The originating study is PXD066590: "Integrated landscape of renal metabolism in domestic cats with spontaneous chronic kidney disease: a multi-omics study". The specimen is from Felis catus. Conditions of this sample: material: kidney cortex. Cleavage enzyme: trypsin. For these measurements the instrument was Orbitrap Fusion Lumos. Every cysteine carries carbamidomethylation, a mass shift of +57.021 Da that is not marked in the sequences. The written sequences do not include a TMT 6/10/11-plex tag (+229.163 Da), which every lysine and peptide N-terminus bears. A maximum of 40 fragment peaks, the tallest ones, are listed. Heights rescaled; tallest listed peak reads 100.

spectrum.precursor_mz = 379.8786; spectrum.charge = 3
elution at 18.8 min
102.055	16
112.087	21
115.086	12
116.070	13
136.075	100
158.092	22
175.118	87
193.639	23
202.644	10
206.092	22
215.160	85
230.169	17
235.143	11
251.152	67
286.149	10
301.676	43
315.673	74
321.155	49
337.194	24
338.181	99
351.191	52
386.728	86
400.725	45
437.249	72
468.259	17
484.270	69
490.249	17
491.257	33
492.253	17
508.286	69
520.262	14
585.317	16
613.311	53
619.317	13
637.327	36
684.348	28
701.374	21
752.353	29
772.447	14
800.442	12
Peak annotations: y1 175.118; y2 338.181; y3 437.249; y4 508.286; y5 637.327; y6 752.353; b1++ 193.639; b2++ 251.152; b3++ 315.673; b4 701.374; b4++ 351.191; b5 800.442; b5++ 400.725; y1-NH3 158.092; y2-NH3 321.155; y4-NH3 491.257; y5-H2O 619.317; b2-NH3 484.270; b3-NH3 613.311; b4-NH3 684.348; a5 772.447; Imm-E 102.055; Imm-R-NH3 112.087; Imm-Y 136.075; intact tag 230.169
Putative peptide: RDEAVYR, 99%
Modifications: only the fixed ones
Precursor error: -0.1 ppm
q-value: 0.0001
Protein: Long-chain-fatty-acid--CoA ligase ACSBG1 (ACSBG1, A0ABI7Z3X1)
Protein positions: 721-727
Species: Felis catus
Order taken from the database: none